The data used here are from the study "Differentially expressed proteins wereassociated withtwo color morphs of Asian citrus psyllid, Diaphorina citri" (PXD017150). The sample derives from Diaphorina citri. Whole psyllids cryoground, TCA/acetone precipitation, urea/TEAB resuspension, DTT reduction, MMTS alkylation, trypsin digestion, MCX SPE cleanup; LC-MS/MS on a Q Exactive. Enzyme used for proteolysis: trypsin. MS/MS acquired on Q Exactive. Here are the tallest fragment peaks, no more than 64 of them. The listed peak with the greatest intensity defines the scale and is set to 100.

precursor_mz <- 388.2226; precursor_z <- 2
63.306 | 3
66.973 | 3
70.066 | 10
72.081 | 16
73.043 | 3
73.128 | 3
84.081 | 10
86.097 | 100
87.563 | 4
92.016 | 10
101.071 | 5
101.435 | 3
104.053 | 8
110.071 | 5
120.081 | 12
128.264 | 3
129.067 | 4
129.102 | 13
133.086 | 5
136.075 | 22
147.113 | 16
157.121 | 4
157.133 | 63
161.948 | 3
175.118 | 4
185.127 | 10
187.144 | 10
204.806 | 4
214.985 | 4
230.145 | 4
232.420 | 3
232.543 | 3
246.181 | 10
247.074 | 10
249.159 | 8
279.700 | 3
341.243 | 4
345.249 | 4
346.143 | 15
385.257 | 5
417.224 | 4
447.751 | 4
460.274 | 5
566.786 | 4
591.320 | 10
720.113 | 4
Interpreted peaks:
147.113 → y1
246.181 → y2
345.249 → y3
460.274 → y4
591.320 → y5
185.127 → b2
129.102 → y1-H2O
157.133 → a2
247.074 → int(MD)
346.143 → int(MDV)
72.081 → imm V
84.081 → imm K-NH3
86.097 → imm L/I
104.053 → imm M
Rank 1: ALMDVVK
Match confidence: 0.99
Modifications: none; Monoisotopic mass: 774.4310 Da; Mass error: -0.4 ppm; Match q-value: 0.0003; Species: Diaphorina citri; Neutral mass: 774.431 Da